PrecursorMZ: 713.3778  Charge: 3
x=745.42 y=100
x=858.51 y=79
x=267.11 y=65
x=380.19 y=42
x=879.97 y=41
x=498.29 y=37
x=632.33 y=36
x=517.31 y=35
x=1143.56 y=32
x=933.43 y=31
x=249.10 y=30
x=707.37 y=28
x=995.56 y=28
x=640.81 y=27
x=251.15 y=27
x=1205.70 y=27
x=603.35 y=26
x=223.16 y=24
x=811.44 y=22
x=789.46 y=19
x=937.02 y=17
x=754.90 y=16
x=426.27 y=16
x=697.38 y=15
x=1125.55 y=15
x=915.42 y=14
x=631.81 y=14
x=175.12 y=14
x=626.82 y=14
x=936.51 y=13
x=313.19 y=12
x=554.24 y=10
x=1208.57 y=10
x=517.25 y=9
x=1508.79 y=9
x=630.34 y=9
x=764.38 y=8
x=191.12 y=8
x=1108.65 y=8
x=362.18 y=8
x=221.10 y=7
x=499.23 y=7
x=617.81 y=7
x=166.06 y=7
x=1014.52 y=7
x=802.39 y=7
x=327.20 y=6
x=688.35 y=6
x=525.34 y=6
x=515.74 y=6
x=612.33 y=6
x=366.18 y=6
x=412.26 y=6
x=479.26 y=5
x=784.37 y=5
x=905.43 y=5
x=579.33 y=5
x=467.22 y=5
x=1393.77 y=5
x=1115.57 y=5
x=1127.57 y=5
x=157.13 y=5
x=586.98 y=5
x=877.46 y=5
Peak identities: 175.12 [y(1) +R], 517.31 [y(5)], 632.33 [y(6) +D], 745.42 [y(7) +I], 858.51 [y(8) +I], 995.56 [y(9) +H], 498.29 [y(9)^2+], 1108.65 [y(10) +L], 1205.70 [y(11) +P], 603.35 [y(11)^2+], 1393.77 [y(13) +GM], 1508.79 [y(14) +D], 754.90 [y(14)^2+], 879.97 [y(16)^2+ +HI], 586.98 [y(16)^3+], 936.51 [y(17)^2+ +I], 267.11 [b(2) +EH], 380.19 [b(3) +I], 517.25 [b(4) +H], 630.34 [b(5) +I], 802.39 [b(7) +DG], 933.43 [b(8) +M], 467.22 [b(8)^2+], 515.74 [b(9)^2+ +P], 1143.56 [b(10) +L], 640.81 [b(11)^2+ +H], 249.10 [b(2)-H2O], 362.18 [b(3)-H2O], 612.33 [b(5)-H2O], 784.37 [b(7)-H2O], 915.42 [b(8)-H2O], 1125.55 [b(10)-H2O], 631.81 [b(11)-H2O^2+], 688.35 [b(12)-H2O^2+], 905.43 [a(8)], 1115.57 [a(10)], 707.37 [prec-H2O^3+], 223.16 [int HI-CO], 251.15 [int HI], 366.18 [int HID], 479.26 [int IHID], 937.02 [y(17)^2+ isotope]
Peptide matches:
#1 EHIHIDGMPLHIIDTAGLR (firm, 99%)
PTMs: none
Precursor error: +0.6 ppm
Explained intensity: 82%
Cleavages seen: 14 of 18
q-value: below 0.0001
Source protein: tRNA modification GTPase MnmE (mnmE, Q7MAX1)
Position in protein: 257-275
Residues whose order the peaks leave open: E1-H2, T15-L18

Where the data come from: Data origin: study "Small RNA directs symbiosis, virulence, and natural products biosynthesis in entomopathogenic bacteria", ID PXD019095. The sample under study is from Photorhabdus laumondii. Proteolysis was carried out with trypsin. What were the spectra measured on? Q Exactive.